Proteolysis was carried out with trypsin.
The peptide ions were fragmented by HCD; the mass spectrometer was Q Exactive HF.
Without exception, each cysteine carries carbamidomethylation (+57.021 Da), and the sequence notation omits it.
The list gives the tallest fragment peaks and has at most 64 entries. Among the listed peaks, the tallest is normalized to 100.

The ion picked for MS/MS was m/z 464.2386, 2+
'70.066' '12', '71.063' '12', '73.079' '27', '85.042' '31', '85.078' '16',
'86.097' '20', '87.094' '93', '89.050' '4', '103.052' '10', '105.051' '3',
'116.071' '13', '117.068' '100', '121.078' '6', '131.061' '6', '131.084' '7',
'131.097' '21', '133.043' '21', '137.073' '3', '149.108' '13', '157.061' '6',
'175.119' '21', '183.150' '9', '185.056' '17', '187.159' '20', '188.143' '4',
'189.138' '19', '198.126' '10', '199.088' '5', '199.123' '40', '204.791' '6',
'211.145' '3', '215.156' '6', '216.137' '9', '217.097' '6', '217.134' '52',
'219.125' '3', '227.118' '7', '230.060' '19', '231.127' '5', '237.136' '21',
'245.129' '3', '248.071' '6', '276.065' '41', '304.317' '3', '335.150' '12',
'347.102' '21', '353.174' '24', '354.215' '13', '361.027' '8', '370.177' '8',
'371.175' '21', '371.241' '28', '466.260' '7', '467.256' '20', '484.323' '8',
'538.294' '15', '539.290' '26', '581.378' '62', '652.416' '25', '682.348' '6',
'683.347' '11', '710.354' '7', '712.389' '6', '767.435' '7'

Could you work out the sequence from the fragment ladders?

Taking the precursor at m/z 464.2386 with its charge of 2+, we get a neutral mass of 926.463 Da.

For the y series, read from the C-terminus and start from water plus a proton (19.018):
y1 175.119: +156.101 = R
y3 371.241: +196.122 = a mass that would fit P + V
y4 484.323: +113.082 = L/I
y5 581.378: +97.055 = P
y6 652.416: +71.038 = A
y7 767.435: +115.019 = D
From the final y ion to the full peptide (MH+): 160.03 = C(+57.02)

The b series goes from the N-terminus, and its starting value is a proton (1.007):
b2 276.065: +275.058 = a mass that would fit C(+57.02) + D
b3 347.102: +71.037 = A

That gives CDAPL<gap 196.122>R; these steps do not settle the rest. Each L may be isoleucine.

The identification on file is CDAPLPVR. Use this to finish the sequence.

The gap of 196.122 is PV, calculated 196.121.
Peptide mass: 926.464 Da (calculated).

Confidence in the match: secure, 99%
Explained peaks:
* 175.119 = y1
* 371.241 = y3
* 484.323 = y4
* 581.378 = y5
* 652.416 = y6
* 767.435 = y7
* 276.065 = b2
* 347.102 = b3
* 354.215 = y3-NH3
* 133.043 = a1
* 248.071 = a2
* 70.066 = imm(P)
* 86.097 = imm(L/I)